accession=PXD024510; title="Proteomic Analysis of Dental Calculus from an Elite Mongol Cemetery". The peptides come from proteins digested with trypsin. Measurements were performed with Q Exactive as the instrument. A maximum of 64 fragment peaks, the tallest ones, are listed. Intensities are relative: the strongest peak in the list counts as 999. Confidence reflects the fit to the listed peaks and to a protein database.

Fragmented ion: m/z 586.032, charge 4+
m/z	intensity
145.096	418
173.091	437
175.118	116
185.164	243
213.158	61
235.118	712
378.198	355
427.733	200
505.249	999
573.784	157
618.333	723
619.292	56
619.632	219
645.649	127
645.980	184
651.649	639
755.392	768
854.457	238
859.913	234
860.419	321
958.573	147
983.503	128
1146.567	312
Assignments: 175.118: y1+ +R, 505.249: y4+ +GSW, 618.333: y5+ +I, 755.392: y6+ +H, 378.198: y6++, 854.457: y7+ +V, 427.733: y7++, 983.503: y8+ +E, 1146.567: y9+ +Y, 573.784: y9++, 859.913: y15++, 619.292: y16+++ +H, 651.649: y17+++ +P, 173.091: b2+ +AT, 145.096: a2+, 235.118: internal PH, 860.419: y15++ iso1
Assignment: ATTDPHSGPMSIYEVHIGSWR [99%]
Elemental formula: C103H153N29O32S | Calculated mass: 2340.0957 Da | Matched intensity: 87% | Backbone bonds with an ion: 11 of 20 | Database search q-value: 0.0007 | Observed mass: 2340.099 Da | Order not fixed by the main ion series: A1-T2, T3-D4, S7-I12, G18-W20